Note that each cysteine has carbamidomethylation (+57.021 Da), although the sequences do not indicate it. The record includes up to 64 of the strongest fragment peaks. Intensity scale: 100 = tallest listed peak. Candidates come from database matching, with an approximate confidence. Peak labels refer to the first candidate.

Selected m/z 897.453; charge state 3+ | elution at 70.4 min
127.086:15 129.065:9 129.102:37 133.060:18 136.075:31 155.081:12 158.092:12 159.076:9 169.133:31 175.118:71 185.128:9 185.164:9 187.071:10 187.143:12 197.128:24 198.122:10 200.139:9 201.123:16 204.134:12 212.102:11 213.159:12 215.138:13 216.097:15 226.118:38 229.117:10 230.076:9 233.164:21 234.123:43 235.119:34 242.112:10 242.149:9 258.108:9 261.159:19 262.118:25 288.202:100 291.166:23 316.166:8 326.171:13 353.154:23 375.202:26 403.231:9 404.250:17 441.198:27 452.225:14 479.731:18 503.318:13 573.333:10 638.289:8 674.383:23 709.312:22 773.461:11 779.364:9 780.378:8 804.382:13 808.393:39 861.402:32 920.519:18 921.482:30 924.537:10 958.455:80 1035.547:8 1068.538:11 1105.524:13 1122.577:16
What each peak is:
m/z 175.118: y1 +R
m/z 288.202: y2 +L
m/z 403.231: y3 +D
m/z 573.333: y5 +GL
m/z 674.383: y6 +T
m/z 920.519: y8 +FV
m/z 1035.547: y9 +D
m/z 1122.577: y10 +S
m/z 216.097: b2 +TN
m/z 353.154: b3 +H
m/z 452.225: b4 +V
m/z 638.289: b6 +AD
m/z 808.393: b8 +AV
m/z 921.482: b9 +L
m/z 1068.538: b10 +F
m/z 158.092: y1-NH3
m/z 258.108: int(ADA)
Peptide call: TNHVADAVLFLASNDSDFVTGLDLR
Confidence in the match: very strong, 99%
Calculated monoisotopic mass: 2689.3348 Da | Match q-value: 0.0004 | Order not shown by the fragments: T1-N2, A5-D6, A7-V8, L11-D15, F18-V19, G21-L22

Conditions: Enzyme: trypsin. Fragmentation method: HCD.